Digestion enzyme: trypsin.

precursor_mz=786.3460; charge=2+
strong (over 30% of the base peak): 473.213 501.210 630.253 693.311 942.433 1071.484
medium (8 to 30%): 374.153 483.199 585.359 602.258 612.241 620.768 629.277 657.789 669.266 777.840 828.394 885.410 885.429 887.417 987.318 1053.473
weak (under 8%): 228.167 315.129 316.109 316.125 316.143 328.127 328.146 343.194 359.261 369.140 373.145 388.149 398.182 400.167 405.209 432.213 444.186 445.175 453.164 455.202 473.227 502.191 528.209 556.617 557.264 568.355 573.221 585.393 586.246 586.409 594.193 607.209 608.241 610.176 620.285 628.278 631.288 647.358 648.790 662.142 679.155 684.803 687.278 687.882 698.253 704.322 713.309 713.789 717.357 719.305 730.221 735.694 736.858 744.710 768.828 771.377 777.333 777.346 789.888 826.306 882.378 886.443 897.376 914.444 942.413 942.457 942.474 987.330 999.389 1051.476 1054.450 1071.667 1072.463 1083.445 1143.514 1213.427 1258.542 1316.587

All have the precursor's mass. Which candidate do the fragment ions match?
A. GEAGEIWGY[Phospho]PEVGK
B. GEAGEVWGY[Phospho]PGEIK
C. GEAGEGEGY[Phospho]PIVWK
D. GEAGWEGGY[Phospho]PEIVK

Choice D, GEAGWEGGY[Phospho]PEIVK. Matched b and y ions stand at 5 for A, 4 for B, 7 for C and 15 for D.

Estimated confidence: 99%
Peak labels:
315.129: b(4)
359.261: y(3)
444.186: internal-EAGW
473.213: a(5)
483.199: b(5)-H2O
501.210: b(5)
585.359: y(5)
602.258: a(6)
612.241: b(6)-H2O
620.285: y(10)-H2O^2+
620.768: y(10)-NH3^2+
629.277: y(10)^2+
630.253: b(6)
648.790: y(11)-H2O^2+
657.789: y(11)^2+
669.266: b(7)-H2O
684.803: y(12)-NH3^2+
687.278: b(7)
693.311: y(12)^2+
777.333: precursor-H2O^2+
777.840: precursor-NH3^2+
828.394: y(6)
885.410: y(7)
942.433: y(8)
987.330: b(9)
1053.473: y(9)-H2O
1054.450: y(9)-NH3
1071.484: y(9)
1213.427: b(11)